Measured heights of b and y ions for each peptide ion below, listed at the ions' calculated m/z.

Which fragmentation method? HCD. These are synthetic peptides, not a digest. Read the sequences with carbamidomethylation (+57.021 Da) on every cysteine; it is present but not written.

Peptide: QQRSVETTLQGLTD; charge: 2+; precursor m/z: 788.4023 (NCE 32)
235.09 = 100 y2
1043.55 = 79 b9
614.82 = 67 b11^2
1171.61 = 63 b10
930.46 = 58 b8
1228.63 = 46 b11
728.37 = 41 b6
465.74 = 26 b8^2
829.42 = 23 b7
1341.71 = 22 b12
533.26 = 16 y5
586.31 = 16 b10^2
599.33 = 16 b5
721.88 = 12 b13^2
522.28 = 10 b9^2
134.04 = 10 y1
415.21 = 6 b7^2

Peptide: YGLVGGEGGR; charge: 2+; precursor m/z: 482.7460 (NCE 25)
532.25 = 100 y6
631.32 = 47 y7
334.18 = 43 b3
221.09 = 20 b2
475.23 = 13 y5
801.42 = 11 y9
433.24 = 9 b4
744.40 = 6 y8
372.70 = 6 y8^2
316.16 = 3 y7^2
418.20 = 2 y4
490.27 = 2 b5
175.12 = 1 y1
401.21 = 1 y9^2
676.33 = 1 b7
232.14 = 1 y2
547.29 = 1 b6

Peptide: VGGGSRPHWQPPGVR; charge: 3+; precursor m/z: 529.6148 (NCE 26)
744.38 = 100 y14^2
715.87 = 38 y13^2
525.31 = 33 y5
531.77 = 28 b10^2
748.38 = 10 b8
157.10 = 7 b2
467.74 = 6 b9^2
653.37 = 5 y6
263.16 = 5 y5^2
687.36 = 4 y12^2
175.12 = 3 y1
428.26 = 3 y4
374.70 = 3 b8^2
1062.52 = 2 b10
934.46 = 1 b9
214.12 = 1 b3
420.23 = 1 y7^2

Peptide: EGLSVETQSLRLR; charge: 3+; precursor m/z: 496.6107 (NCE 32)
594.84 = 100 y10^2
501.79 = 99 y8^2
551.32 = 58 y9^2
437.27 = 29 y7^2
651.38 = 12 y11^2
679.89 = 10 y12^2
187.07 = 7 b2
288.20 = 7 y2
175.12 = 7 y1
386.74 = 3 y6^2
300.16 = 2 b3
644.42 = 1 y5
873.53 = 1 y7
322.71 = 1 y5^2
772.48 = 1 y6
387.19 = 1 b4

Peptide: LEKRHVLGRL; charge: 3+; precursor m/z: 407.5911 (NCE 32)
554.34 = 100 y9^2
489.82 = 78 y8^2
458.31 = 46 y4
345.22 = 31 y3
557.38 = 16 y5
425.77 = 12 y7^2
694.44 = 12 y6
545.34 = 10 b9^2
332.70 = 8 b5^2
664.39 = 6 b5
243.13 = 5 b2
382.23 = 5 b6^2
527.33 = 5 b4
347.72 = 4 y6^2
763.46 = 2 b6
438.77 = 1 b7^2
132.10 = 1 y1
288.20 = 1 y2
279.19 = 1 y5^2
264.17 = 1 b4^2

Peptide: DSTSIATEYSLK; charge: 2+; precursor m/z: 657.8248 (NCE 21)
811.42 = 100 y7
740.38 = 33 y6
1011.54 = 27 y9
924.50 = 25 y8
556.80 = 14 y10^2
504.23 = 10 b5
639.33 = 10 y5
391.15 = 9 b4
510.29 = 7 y4
1112.58 = 7 y10
575.27 = 7 b6
347.23 = 6 y3
203.07 = 6 b2
304.11 = 5 b3
147.11 = 4 y1
600.31 = 2 y11^2
260.20 = 2 y2
676.31 = 2 b7
462.76 = 1 y8^2
968.42 = 1 b9
805.36 = 1 b8
506.27 = 1 y9^2
1055.45 = 1 b10
1168.54 = 1 b11

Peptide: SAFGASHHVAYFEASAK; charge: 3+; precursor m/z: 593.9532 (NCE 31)
737.86 = 100 y14^2
811.39 = 97 y15^2
159.08 = 31 b2
886.43 = 20 y8
709.35 = 15 y13^2
147.11 = 15 y1
673.83 = 13 y12^2
815.39 = 13 y7
985.50 = 11 y9
1122.56 = 9 y10
561.78 = 8 y10^2
505.26 = 8 y5
795.35 = 7 b8
218.15 = 7 y2
652.33 = 7 y6
846.91 = 6 y16^2
376.22 = 6 y4
305.18 = 6 y3
702.82 = 5 b13^2
630.31 = 4 y11^2
306.14 = 4 b3
447.71 = 3 b9^2

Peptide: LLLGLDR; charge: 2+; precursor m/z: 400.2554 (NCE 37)
573.34 = 100 y5
175.12 = 72 y1
460.25 = 61 y4
227.18 = 22 b2
686.42 = 20 y6
403.23 = 5 y3
290.15 = 5 y2

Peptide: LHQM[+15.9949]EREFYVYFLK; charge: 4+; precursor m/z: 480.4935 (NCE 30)
544.25 = 100 b8^2
570.33 = 76 y4
625.78 = 56 b9^2
260.20 = 33 y2
407.27 = 33 y3
470.72 = 33 b7^2
251.15 = 28 b2
147.11 = 24 y1
669.40 = 13 y5
285.67 = 11 y4^2
675.32 = 8 b10^2
1087.50 = 7 b8
379.21 = 4 b3
204.14 = 2 y3^2
406.20 = 2 b6^2
940.43 = 1 b7